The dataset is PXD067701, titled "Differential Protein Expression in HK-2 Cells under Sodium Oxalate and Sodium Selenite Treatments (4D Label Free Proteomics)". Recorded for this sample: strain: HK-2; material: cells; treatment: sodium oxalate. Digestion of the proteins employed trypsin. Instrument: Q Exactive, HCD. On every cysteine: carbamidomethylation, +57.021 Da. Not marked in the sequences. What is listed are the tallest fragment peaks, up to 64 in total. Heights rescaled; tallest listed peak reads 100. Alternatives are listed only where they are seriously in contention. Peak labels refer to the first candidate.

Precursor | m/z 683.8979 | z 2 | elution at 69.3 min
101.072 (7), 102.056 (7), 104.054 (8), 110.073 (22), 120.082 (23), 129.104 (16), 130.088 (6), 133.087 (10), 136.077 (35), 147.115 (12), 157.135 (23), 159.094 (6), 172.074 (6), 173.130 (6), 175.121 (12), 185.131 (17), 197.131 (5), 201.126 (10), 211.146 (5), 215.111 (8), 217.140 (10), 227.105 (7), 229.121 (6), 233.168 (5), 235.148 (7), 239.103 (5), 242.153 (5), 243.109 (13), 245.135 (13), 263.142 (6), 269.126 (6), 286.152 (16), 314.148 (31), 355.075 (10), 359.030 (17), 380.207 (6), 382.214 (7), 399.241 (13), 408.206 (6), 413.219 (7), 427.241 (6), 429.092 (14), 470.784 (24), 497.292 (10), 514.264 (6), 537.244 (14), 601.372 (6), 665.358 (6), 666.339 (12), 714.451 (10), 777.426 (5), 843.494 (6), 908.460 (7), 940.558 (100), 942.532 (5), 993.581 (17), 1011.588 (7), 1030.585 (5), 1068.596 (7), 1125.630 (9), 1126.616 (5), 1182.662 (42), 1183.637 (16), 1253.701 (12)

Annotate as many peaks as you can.
175.121 = y1 +R, 601.372 = y5, 714.451 = y6 +I, 843.494 = y7 +E, 940.558 = y8 +P, 470.784 = y8++, 1011.588 = y9 +A, 1068.596 = y10 +G, 1125.630 = y11 +G, 1182.662 = y12 +G, 1253.701 = y13 +A, 185.131 = b2 +IA, 242.153 = b3 +G, 427.241 = b6 +GGA, 993.581 = y9-H2O, 497.292 = y9-H2O++, 157.135 = a2, 399.241 = a6, 172.074 = int GGG, 243.109 = int AGGG, 102.056 = imm E

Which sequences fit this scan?
#1 IAGGGAPEIELALR (prob. 0.99)